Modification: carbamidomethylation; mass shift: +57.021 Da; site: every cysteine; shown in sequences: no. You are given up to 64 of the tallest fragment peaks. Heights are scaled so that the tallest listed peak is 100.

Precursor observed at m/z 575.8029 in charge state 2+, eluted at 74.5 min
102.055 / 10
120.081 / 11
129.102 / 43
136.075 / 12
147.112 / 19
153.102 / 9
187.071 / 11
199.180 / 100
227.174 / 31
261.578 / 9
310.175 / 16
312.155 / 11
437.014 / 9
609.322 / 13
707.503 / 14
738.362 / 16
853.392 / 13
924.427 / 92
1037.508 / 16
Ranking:
1. ILADEGLEYK (prob. 0.99)
Precursor error: -0.4 ppm; Cleavages seen: 7 of 9; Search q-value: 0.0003; Source protein: CoB--CoM heterodisulfide reductase subunit B (NAMH_1123, B9LA62); Position in protein: 105-114; Precursor neutral mass: 1149.591 Da; Order not shown by the fragments: G6-E8
Peak annotations: {"147.11": "y1", "310.18": "y2", "609.32": "y5", "738.36": "y6", "853.39": "y7", "924.43": "y8", "1037.51": "y9", "227.17": "b2", "129.10": "y1-H2O", "199.18": "a2", "187.07": "AD internal", "102.06": "immonium E", "136.08": "immonium Y"}

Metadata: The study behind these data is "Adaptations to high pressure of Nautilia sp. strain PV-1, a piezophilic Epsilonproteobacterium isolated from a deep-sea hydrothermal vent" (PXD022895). The origin of the sample is Nautilia sp. PV-1. Proteins were cut into peptides with trypsin. For these measurements the instrument was Q Exactive HF.